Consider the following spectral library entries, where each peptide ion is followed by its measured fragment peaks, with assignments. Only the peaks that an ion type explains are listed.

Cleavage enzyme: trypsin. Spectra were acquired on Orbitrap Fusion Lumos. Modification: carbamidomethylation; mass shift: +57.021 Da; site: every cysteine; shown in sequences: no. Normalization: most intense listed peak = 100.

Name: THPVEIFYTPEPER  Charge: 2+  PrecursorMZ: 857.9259
110.071	5	imm(H)
169.133	11	PV-CO internal
175.119	4	y1
197.128	8	PV internal
211.119	8	a2
221.103	4	b2-H2O
227.102	1	PE internal
235.118	1	HP internal
239.113	54	b2
326.170	20	PVE internal
336.166	3	b3
384.187	6	y3-NH3
401.213	13	y3
435.235	2	b4
439.254	8	PVEI internal
564.275	3	b5
586.323	3	PVEIF internal
610.280	4	y5-NH3
627.309	12	y5
677.360	2	b6
711.333	2	y6-NH3
728.356	9	y6
749.382	2	PVEIFY internal
891.419	16	y7
1038.486	26	y8
1151.570	17	y9
1263.597	2	y10-NH3
1280.614	20	y10
1379.678	9	y11
1458.725	2	y12-H2O
1476.733	100	y12
1595.786	5	y13-H2O
Confidence: very high, 99%

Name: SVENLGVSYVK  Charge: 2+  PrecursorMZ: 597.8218
102.055	3	imm(E)
129.102	4	y1-H2O
130.086	4	y1-NH3
136.076	3	imm(Y)
147.113	8	y1
159.113	100	a2
187.108	31	b2
200.139	2	NL-CO internal
223.107	1	SY-CO internal
226.082	6	EN-H2O internal
228.134	3	NL internal
229.118	2	VE internal
244.092	8	EN internal
244.128	2	GVS internal
246.181	9	y2
251.102	4	SY internal
285.155	2	NLG internal
298.140	2	b3-H2O
316.150	6	b3
339.166	3	ENL-H2O internal
343.160	2	VEN internal
350.168	4	VSY internal
357.174	2	ENL internal
407.191	5	GVSY internal
409.244	8	y3
413.166	2	b4-NH3
414.198	1	ENLG internal
430.192	4	b4
478.267	4	y4-H2O
496.277	29	y4
526.252	2	b5-NH3
543.277	4	b5
582.286	2	b6-H2O
583.274	3	b6-NH3
595.343	9	y5
652.366	55	y6
765.449	18	y7
862.462	3	y8-NH3
879.492	23	y8
990.524	6	y9-H2O
991.513	9	y9-NH3
1008.534	43	y9
Confidence: very high, 99%